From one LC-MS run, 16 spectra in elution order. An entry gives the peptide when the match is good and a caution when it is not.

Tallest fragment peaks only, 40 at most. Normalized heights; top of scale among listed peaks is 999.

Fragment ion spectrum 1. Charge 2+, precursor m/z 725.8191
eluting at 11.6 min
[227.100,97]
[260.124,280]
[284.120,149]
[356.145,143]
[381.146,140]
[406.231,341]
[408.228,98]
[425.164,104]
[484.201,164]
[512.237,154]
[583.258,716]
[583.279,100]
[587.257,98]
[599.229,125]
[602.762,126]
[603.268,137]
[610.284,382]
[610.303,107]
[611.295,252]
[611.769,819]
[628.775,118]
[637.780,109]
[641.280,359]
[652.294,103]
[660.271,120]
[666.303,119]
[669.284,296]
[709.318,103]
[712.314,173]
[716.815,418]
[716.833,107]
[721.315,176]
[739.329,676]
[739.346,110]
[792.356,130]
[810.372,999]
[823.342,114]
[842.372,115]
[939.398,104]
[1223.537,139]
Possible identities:
1. LDGPEEAECTKTGT [99%]
Fragment assignments:
ion	m/z
y8	810.372
y12++	611.769
y11++	583.258
y7	739.329
prec-H2O++	716.815
y6	610.284
b6	641.280
y4	406.231
y13++	669.284
y3-H2O	260.124
y7-H2O	721.315
b7	712.314
b5	512.237
int PEE	356.145
y12-H2O++ isotope	603.268
y8-H2O	792.356
y12-H2O++	602.762
y13-H2O++	660.271
b13++	666.303
b12-H2O++	628.775
b8-H2O	823.342
b12++	637.780
y9	939.398
b11++	587.257

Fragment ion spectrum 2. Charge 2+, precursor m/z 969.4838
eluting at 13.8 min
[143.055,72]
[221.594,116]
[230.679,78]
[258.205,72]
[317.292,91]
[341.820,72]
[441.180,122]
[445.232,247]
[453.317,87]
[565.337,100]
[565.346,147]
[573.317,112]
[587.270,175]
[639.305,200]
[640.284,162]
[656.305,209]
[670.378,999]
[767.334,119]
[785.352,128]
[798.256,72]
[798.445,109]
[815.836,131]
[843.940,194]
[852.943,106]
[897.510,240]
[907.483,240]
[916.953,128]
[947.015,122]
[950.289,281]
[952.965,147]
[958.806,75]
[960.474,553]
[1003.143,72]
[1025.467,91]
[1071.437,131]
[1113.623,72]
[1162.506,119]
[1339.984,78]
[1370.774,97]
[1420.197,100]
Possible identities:
1. QAQEQAQEQVQPKPLES [90%]
Fragment assignments:
ion	m/z
y6	670.378
prec-H2O++	960.474
y4	445.232
y8	897.510
b6	656.305
b15-NH3++	843.940
b16++	916.953
b7-NH3	767.334
y5	573.317
y7	798.445
int PKPLE	565.337

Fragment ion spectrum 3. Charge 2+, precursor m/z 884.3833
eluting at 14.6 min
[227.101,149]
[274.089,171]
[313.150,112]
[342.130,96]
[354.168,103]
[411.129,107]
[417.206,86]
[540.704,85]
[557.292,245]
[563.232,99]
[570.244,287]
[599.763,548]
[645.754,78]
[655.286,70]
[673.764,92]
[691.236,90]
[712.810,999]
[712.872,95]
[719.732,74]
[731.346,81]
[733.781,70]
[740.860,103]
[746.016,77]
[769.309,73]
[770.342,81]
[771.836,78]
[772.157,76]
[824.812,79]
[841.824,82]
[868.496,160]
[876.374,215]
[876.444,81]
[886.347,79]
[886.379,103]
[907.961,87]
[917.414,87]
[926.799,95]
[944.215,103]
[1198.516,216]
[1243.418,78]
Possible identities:
1. DLDPEPQGDEDPDTPK [60%]
Fragment assignments:
ion	m/z
y13++	712.810
y11++	599.763
b5	570.244
y5	557.292
y11	1198.516
int PE	227.101
int DPE	342.130
y6-NH3	655.286

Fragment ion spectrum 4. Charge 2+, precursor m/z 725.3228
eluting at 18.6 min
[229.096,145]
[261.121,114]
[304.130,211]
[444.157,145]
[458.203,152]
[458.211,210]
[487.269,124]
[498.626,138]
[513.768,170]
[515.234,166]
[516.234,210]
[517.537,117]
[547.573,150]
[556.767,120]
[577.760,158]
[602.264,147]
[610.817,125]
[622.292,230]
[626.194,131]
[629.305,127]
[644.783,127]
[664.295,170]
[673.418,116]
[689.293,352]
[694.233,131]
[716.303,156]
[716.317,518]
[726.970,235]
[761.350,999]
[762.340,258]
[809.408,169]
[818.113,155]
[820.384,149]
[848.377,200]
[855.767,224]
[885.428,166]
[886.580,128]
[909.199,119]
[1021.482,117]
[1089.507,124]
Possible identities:
1. [-17.0265]-QYSDKGVSSGPGPMG [90%]
Fragment assignments:
ion	m/z
b7	761.350
prec-H2O++	716.317
y8	689.293
b13++	622.292
y3	304.130
b8	848.377
y6	515.234
y5	458.203
a8	820.384
y7	602.264

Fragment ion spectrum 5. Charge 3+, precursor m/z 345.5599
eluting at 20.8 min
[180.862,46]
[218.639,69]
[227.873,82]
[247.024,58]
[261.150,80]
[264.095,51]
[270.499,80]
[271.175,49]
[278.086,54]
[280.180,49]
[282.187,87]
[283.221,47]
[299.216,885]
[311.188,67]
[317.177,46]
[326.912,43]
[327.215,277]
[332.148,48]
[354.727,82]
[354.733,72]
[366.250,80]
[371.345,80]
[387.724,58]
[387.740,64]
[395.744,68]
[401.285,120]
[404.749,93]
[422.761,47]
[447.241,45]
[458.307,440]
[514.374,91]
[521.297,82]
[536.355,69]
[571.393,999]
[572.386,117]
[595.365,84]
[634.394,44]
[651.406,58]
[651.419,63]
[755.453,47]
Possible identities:
1. RGLHGIRLL [99%]
Fragment assignments:
ion	m/z
y5	571.393
a3	299.216
b3	327.215
y3	401.285
y4	514.374
y6++	354.727
b5	521.297
b5++	261.150
b7++	395.744
b4-NH3	447.241

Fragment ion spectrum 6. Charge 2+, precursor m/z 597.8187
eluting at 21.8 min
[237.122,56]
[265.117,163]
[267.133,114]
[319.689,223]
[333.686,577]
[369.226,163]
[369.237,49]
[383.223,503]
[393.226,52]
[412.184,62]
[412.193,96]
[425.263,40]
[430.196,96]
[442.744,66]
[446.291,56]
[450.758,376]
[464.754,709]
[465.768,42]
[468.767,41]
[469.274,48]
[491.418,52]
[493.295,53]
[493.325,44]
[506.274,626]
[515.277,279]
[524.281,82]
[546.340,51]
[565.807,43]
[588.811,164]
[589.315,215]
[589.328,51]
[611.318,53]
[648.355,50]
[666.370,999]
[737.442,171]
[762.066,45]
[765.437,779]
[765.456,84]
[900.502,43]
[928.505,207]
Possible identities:
1. TGTRIHVYTF [90%]
Fragment assignments:
ion	m/z
b6	666.370
b7	765.437
b8++	464.754
b9-H2O++	506.274
b6++	333.686
b7++	383.223
b9++	515.277
prec-H2O++ isotope	589.315
b8	928.505
a7	737.442
prec-H2O++	588.811
int YT	265.117
y2	267.133
y3	430.196
y3-H2O	412.184
int YT-CO	237.122
b6-H2O	648.355
a8	900.502

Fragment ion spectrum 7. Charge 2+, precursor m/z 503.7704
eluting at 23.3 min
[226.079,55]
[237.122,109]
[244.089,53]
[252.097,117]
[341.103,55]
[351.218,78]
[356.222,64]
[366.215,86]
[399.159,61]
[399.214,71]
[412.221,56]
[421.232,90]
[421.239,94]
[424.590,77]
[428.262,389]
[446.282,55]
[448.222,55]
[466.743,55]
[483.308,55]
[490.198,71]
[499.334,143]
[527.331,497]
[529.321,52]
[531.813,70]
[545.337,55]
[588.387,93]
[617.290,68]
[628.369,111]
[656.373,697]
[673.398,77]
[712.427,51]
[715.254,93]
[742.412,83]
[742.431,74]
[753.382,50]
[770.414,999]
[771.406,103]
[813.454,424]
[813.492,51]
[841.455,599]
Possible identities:
1. RGITVENAF [99%]
Fragment assignments:
ion	m/z
b7	770.414
b6	656.373
b8	841.455
b5	527.331
a8	813.454
b4	428.262
a5	499.334
y2	237.122
b8++	421.232
b8-H2O++	412.221

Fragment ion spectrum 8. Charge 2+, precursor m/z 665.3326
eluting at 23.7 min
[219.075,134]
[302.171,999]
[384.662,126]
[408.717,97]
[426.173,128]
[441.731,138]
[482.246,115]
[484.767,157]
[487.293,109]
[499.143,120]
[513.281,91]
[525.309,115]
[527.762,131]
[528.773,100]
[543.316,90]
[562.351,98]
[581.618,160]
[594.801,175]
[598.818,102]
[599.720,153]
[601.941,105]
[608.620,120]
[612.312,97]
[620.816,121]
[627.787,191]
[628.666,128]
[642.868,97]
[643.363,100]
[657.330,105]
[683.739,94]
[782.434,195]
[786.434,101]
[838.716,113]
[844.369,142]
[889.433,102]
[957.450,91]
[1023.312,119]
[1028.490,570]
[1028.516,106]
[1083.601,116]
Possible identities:
1. DMGNNRVGLAPSV [90%]
Fragment assignments:
ion	m/z
y3	302.171
b10	1028.490
b8	844.369
y11	1083.601
y6-H2O	525.309
y12-H2O++	598.818
b9	957.450
y6	543.316

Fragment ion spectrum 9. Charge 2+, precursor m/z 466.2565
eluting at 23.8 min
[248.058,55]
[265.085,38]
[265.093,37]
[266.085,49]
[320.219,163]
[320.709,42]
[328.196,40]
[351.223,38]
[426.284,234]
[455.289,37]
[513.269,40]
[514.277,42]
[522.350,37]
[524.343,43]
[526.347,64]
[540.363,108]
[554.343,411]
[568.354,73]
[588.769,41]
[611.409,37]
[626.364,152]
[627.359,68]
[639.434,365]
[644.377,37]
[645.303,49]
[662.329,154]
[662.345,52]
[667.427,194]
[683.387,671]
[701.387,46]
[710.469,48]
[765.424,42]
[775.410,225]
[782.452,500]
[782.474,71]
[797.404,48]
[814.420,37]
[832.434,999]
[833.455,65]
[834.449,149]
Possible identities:
1. VGLRQLDM [99%]
Fragment assignments:
ion	m/z
y7	832.434
b7	782.452
b5	554.343
a6	639.434
b4	426.284
y6	775.410
b6	667.427
y5	662.329
a5	526.347
y5-NH3	645.303
b7-NH3	765.424
y2	265.085
y7-H2O	814.420

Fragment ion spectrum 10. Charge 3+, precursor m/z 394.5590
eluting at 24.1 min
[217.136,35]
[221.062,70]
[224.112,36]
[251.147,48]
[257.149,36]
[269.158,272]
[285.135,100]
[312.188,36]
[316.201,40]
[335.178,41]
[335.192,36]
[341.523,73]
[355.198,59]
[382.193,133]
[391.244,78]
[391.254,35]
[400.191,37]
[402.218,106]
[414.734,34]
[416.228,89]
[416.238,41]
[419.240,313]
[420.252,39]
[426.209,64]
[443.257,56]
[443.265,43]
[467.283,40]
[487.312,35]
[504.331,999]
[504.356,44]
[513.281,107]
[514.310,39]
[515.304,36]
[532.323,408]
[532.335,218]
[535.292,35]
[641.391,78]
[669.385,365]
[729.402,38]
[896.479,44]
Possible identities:
1. RVYIHPFHL [99%]
Fragment assignments:
ion	m/z
a4	504.331
b4	532.323
b5	669.385
b3	419.240
y2	269.158
y4	513.281
b3-NH3	402.218
int FH	285.135
y3	416.228
a3	391.244
a5	641.391
b7-NH3	896.479
b4-H2O	514.310
y4++	257.149
b5++	335.192
b4-NH3	515.304

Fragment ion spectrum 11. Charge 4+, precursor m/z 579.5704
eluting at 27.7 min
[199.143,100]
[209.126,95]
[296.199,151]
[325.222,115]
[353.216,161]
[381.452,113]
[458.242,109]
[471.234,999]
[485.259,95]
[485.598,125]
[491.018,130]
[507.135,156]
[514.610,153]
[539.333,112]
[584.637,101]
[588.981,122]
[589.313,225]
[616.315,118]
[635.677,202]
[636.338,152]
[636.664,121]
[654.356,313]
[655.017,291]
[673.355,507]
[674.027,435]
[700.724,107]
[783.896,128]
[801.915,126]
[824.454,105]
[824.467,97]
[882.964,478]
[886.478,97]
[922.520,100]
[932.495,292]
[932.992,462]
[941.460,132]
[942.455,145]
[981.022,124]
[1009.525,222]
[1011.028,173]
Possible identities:
1. VVVGPVVVPRGLSDHRTYHDL [90%]
Fragment assignments:
ion	m/z
y7++	471.234
y18+++	673.355
y15++	882.964
y16++ isotope	932.992
y17+++	654.356
y16++	932.495
y15+++ isotope	589.313
y18++	1009.525
int VVGP	353.216
int PVV	296.199
y7	941.460
y13++	783.896
y17++	981.022
y15+++	588.981
b2	199.143

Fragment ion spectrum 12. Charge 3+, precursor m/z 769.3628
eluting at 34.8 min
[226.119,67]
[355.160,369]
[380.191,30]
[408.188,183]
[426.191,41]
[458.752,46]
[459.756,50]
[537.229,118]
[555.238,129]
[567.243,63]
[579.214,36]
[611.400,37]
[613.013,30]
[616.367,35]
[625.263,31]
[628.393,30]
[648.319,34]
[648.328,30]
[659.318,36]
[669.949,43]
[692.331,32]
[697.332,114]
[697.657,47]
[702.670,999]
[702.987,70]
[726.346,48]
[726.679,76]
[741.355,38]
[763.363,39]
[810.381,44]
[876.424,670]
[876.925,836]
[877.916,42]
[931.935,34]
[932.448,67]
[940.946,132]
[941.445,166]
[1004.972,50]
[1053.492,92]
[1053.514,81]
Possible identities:
1. EAPQEPDPFTYDYHTLRIGG [90%]
Fragment assignments:
ion	m/z
y18+++	702.670
y15++ isotope	876.925
y15++	876.424
int PQE	355.160
b4-H2O	408.188
y16++ isotope	941.445
y16++	940.946
b5	555.238
b5-H2O	537.229
y18++	1053.492
y19+++ isotope	726.679
y17++	1004.972
y19+++	726.346
y8++	458.752
b4	426.191
prec-H2O+++	763.363
int YDYH	579.214
y6	616.367
y11++	648.319
y16-H2O++	931.935

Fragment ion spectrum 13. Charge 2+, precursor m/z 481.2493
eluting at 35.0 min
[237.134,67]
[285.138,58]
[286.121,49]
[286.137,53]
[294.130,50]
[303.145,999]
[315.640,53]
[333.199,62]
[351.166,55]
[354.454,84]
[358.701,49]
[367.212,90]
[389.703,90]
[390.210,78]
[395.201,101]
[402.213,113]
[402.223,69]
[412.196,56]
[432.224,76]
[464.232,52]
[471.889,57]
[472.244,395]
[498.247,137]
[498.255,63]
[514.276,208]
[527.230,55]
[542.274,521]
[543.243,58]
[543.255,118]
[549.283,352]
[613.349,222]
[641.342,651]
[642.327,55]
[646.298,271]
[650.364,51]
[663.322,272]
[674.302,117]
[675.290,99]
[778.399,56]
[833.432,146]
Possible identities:
1. QGLNFVHF [99%]
Fragment assignments:
ion	m/z
y2	303.145
b6-H2O	641.342
b5-H2O	542.274
prec-H2O++	472.244
y4	549.283
y5	663.322
y5-NH3	646.298
y7	833.432
int NFVH	498.247
b5-NH3	543.255
y3	402.213
b4-H2O	395.201
b7-H2O++	389.703
int GLNF	432.224
int VH	237.134
b7-H2O	778.399
b6-NH3	642.327

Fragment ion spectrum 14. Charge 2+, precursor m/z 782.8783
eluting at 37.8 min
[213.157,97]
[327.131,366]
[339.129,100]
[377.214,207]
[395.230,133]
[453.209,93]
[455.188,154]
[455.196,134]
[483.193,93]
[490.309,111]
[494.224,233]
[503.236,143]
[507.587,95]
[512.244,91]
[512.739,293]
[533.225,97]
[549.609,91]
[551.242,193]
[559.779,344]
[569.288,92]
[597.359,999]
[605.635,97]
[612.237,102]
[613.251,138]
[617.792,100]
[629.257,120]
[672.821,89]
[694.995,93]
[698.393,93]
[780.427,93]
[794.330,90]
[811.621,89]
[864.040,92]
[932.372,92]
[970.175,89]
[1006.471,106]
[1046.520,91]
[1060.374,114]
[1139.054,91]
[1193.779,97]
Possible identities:
1. [-17.0265]-QLDPGGDQSSPPVTLA [90%]
Fragment assignments:
ion	m/z
y6	597.359
int DPGG	327.131
b5	494.224
b6	551.242
int PGGDQ	455.188
int PPVT	395.230
b6-H2O	533.225
b8	794.330

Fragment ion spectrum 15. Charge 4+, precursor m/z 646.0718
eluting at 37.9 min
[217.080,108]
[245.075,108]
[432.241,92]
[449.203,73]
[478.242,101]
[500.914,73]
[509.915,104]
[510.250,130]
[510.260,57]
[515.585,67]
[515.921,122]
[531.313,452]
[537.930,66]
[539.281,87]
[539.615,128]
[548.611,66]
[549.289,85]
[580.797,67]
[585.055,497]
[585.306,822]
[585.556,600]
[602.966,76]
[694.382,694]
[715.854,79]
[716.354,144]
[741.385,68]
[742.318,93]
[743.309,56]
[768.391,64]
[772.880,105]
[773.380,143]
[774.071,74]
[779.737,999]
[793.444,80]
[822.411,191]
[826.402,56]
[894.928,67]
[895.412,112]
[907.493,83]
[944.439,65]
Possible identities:
1. DEPQSQWDKVKDFANVYVDAVK [90%]
Fragment assignments:
ion	m/z
y20+++	779.737
y20++++ isotope	585.306
y6	694.382
y20++++ 2nd isotope	585.556
y20++++	585.055
y5	531.313
a2	217.080
b2	245.075
int PQSQWD	742.318
y4	432.241
y8	907.493
y7	793.444
int YVDA	449.203
b15++	894.928
b16++	944.439

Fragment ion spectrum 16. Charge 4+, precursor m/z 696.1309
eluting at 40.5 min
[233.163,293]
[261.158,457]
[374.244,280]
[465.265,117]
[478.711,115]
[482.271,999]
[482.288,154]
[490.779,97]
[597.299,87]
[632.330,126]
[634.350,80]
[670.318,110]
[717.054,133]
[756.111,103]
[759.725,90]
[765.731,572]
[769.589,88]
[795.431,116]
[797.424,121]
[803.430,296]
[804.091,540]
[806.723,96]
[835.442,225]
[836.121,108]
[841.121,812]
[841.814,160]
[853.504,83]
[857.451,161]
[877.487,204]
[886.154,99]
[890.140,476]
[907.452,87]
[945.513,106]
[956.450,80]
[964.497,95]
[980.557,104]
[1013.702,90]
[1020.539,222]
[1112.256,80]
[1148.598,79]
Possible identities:
1. LFIIFEEHTQSPIFVGKVVDPTHK [90%]
Fragment assignments:
ion	m/z
y4	482.271
y22+++	841.121
y20+++	765.731
y23+++	890.140
b2	261.158
y21+++	803.430
a2	233.163
b3	374.244
y7	795.431
y17++	945.513
y9	980.557
y9++	490.779
y5	597.299

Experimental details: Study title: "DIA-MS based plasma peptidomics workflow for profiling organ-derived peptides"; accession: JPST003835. The specimen is from Mus musculus. Conditions of this sample: material: plasma; extract: endogenous peptide extract. No protease digestion was performed before the peptides were measured. Note that the instrument was timsTOF HT.